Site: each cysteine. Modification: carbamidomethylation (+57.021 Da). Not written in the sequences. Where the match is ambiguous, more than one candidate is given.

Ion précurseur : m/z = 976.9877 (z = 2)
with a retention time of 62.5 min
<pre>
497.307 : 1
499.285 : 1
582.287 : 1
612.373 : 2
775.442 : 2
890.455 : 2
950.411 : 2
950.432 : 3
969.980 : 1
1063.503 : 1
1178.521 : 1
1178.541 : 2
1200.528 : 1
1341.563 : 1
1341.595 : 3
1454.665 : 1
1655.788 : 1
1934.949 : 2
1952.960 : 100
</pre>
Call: KAADLLYDLGCYFTFR
Certainty: 0.90
Also possible: none in contention
PTMs: only the fixed ones | Chemical formula: C91H133N21O25S | Calculated monoisotopic mass: 1951.9502 Da | Mass error: +5.4 ppm | Explained intensity: 90% | Bonds covered: 5 of 15 | Observed mass: 1951.961 Da
Peak assignments: 499.285 [b5] | 612.373 [b6] | 775.442 [b7] | 890.455 [b8] | 950.411 [y7] | 1063.503 [y8] | 1178.521 [y9] | 1341.595 [y10] | 1454.665 [y11] | 1952.960 [p]

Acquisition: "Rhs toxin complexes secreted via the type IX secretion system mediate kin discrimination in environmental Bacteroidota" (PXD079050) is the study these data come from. Organism: Chryseobacterium nematophagum. Experimental condition: material: culture supernatant (secreted proteins); genotype: wild type; time: overnight culture; extract: TCA precipitation. Proteins were proteolysed with trypsin. Mass spectrometer: timsTOF HT.